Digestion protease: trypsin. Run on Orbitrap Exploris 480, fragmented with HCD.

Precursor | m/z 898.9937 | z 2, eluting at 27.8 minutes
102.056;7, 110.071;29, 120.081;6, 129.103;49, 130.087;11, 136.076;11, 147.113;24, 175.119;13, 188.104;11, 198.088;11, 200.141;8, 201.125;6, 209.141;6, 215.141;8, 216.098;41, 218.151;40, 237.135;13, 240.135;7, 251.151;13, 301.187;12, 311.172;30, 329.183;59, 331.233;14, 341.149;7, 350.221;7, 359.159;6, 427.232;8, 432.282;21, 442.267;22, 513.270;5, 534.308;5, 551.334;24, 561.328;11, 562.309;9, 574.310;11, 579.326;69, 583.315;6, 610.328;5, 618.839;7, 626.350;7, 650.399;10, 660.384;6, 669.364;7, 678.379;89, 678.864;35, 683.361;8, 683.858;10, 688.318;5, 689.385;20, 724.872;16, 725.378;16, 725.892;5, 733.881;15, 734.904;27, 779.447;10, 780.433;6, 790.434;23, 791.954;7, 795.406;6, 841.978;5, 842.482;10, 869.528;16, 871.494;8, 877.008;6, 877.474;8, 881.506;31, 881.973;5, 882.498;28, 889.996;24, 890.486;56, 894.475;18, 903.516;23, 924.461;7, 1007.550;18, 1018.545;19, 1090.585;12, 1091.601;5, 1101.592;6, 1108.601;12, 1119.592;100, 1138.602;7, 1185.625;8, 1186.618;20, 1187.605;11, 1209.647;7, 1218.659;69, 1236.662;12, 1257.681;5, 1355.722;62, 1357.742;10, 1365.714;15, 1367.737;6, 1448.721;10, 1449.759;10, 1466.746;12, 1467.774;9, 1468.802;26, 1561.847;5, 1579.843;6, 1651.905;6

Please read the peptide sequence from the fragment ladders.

Precursor m/z = 898.9937, charge = 2+, neutral mass = 1795.973 Da.

y ions, from the C-terminus, starting at water plus a proton (19.018):
y1 147.113: +128.095 = K
y2 218.151: +71.038 = A
y3 331.233: +113.082 = L/I
y4 432.282: +101.049 = T
y5 561.328: +129.046 = E
y 689.385: +128.057 = a gap consistent with Q, or A + G
y 790.434: +101.049 = T
y 903.516: +113.082 = L/I
y 1018.545: +115.029 = D
y 1119.592: +101.047 = T
y 1218.659: +99.067 = V
y 1355.722: +137.063 = H
y 1468.802: +113.080 = L/I
Subtracting the last y ion from MH+: 328.18 = a gap, left open

b series, N-terminal end first, starting from the mass of a proton (1.007):
b2 216.098: +215.091 = a gap consistent with N + T, or Q + S
b3 329.183: +113.085 = L/I
b4 442.267: +113.084 = L/I
b5 579.326: +137.059 = H
b7 779.447: +200.121 = a gap consistent with L/I + S, or T + V
b8 894.475: +115.028 = D
b9 1007.550: +113.075 = L/I
b10 1108.601: +101.051 = T
b 1236.662: +128.061 = a gap consistent with Q, or A + G
b 1365.714: +129.052 = E
b 1466.746: +101.032 = T
b 1579.843: +113.097 = L/I
From the last b ion to the whole peptide (MH+, less water): 199.13 = a gap consistent with A + K

The steps fix [215.091]LLHVTDLT[128.061]ETLAK, where a mass stands for residues that they leave open. Any L could be I.

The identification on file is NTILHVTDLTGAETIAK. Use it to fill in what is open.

Gap 215.091 -> NT (215.091)
Gap 128.061 -> GA (128.059)
Its calculated mass is 1795.968 Da, and the precursor gives 1795.973.

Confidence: 0.99
Annotation: 1119.592 y11; 579.326 b5; 1218.659 y12; 1355.722 y13; 329.183 b3; 890.486 parent-NH3++; 129.103 y1-H2O; 216.098 b2; 218.151 y2; 311.172 b3-H2O; 110.071 Imm-H; 734.904 y14++; 1468.802 y14; 147.113 y1; 889.996 parent-H2O++; 551.334 a5; 790.434 y8; 903.516 y9; 442.267 b4; 432.282 y4; 689.385 y7; 1018.545 y10; 1007.550 b9; 894.475 b8; 725.378 b14-H2O++ isotope; 724.872 b14-H2O++; 1365.714 b13; 733.881 b14++; 331.233 y3; 237.135 internal-HV; 251.151 internal-LH; 1108.601 b10; 1090.585 b10-H2O; 1236.662 b12; 1466.746 b14; 301.187 a3; 561.328 y5; 198.088 b2-H2O; 574.310 b11-H2O++; 130.087 y1-NH3; 188.104 a2; 779.447 b7; 683.858 b13++ isotope; 842.482 y16++ isotope; 683.361 b13++; 215.141 internal-TI; 200.141 y2-H2O; 350.221 internal-LHV; 618.839 b12++; 669.364 y13-H2O++; 102.056 Imm-E; 359.159 internal-TGAE; 1101.592 y11-H2O; 660.384 b6-H2O; 201.125 y2-NH3; 209.141 internal-HV-CO; 583.315 b11++; 1579.843 b15; 841.978 y16++; 725.892 y14-H2O++; 610.328 b12-NH3++